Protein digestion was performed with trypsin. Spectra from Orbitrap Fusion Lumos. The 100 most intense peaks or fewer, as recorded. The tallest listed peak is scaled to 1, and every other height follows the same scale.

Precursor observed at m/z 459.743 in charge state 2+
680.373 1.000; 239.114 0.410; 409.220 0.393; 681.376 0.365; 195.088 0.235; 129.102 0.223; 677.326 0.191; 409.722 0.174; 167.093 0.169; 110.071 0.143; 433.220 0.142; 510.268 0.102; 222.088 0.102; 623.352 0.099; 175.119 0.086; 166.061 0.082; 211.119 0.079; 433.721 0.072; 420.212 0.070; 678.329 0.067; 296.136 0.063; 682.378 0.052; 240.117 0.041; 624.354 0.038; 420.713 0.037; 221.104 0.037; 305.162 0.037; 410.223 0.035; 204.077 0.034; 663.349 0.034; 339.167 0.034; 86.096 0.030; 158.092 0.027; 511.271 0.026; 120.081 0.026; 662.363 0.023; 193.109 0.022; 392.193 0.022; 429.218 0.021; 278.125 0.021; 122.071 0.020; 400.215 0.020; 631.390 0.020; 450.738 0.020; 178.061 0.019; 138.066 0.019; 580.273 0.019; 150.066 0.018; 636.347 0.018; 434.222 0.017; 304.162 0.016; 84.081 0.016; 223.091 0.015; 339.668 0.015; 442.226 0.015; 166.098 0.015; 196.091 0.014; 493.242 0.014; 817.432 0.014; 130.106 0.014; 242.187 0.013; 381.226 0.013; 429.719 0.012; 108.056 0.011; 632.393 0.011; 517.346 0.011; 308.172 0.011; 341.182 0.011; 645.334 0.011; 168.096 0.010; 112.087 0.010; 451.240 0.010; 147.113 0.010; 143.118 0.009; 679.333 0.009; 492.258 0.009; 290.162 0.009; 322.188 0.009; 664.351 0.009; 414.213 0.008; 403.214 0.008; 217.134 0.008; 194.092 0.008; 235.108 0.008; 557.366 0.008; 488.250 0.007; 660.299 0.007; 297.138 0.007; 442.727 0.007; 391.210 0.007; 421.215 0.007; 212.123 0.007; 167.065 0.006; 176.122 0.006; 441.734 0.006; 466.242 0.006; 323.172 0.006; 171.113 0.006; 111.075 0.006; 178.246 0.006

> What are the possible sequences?
THGLTSFR
How sure: secure

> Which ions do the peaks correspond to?
- imm L/I, 86.096
- imm H, 110.071
- imm H M+1, 111.075
- imm R-NH3, 112.087
- imm F, 120.081
- internal-GL-CO, 143.118
- y1-NH3, 158.092
- internal-HG-CO, 167.093
- internal-HG-CO M+1, 168.096
- internal-GL, 171.113
- y1, 175.119
- y1 M+1, 176.122
- internal-HG, 195.088
- internal-HG M+1, 196.091
- a2, 211.119
- a2 M+1, 212.123
- b2-H2O, 221.104
- internal-SF, 235.108
- b2, 239.114
- b2 M+1, 240.117
- b3-H2O, 278.125
- b3, 296.136
- b3 M+1, 297.138
- y2-NH3, 305.162
- internal-HGL, 308.172
- y2, 322.188
- a4, 381.226
- b4-H2O, 391.210
- y3-NH3, 392.193
- y7-H2O++, 400.215
- b4, 409.220
- b4 M+1, 410.223
- p-H2O++, 450.738
- p-H2O++ M+1, 451.240
- b5-H2O, 492.258
- y4-NH3, 493.242
- b5, 510.268
- b5 M+1, 511.271
- y5, 623.352
- y5 M+1, 624.354
- y6-H2O, 662.363
- y6-NH3, 663.349
- y6-NH3 M+1, 664.351
- y6, 680.373
- y6 M+1, 681.376
- y6 M+2, 682.378
- y7, 817.432

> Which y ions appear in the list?
y1, y2, y5, y6 and y7.

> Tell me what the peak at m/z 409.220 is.
m/z 409.220 is due to b4, that is, the first 4 residues (THGL), charge 1+.